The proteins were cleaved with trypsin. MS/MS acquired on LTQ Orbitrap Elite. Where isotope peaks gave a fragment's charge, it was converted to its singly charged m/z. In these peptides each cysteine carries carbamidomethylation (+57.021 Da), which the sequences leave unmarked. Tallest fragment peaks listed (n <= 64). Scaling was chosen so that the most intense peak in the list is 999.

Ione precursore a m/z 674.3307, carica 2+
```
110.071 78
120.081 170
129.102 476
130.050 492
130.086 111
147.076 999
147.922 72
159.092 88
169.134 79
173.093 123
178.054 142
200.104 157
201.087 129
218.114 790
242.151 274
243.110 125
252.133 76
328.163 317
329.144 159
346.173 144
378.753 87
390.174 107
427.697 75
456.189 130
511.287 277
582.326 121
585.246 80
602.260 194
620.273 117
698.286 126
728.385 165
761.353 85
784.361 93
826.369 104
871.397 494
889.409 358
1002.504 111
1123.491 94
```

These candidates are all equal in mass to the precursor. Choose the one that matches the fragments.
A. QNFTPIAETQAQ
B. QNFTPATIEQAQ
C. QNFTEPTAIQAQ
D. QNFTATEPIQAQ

QNFTEPTAIQAQ, listed as C.

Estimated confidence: confident, 99%
What each peak is: 147.076 = y1, 218.114 = y2, 871.397 = b8-H2O, 130.050 = y1-NH3, 889.409 = b8, 328.163 = y3-H2O, 511.287 = int. PTAIQ, 242.151 = int. IQ, 602.260 = b5-H2O, 120.081 = F immonium, 728.385 = y7, 329.144 = y3-NH3, 200.104 = y2-H2O, 346.173 = y3, 201.087 = y2-NH3, 243.110 = b2, 173.093 = int. TA, 582.326 = int. PTAIQA, 620.273 = b5, 1002.504 = b9, 390.174 = b3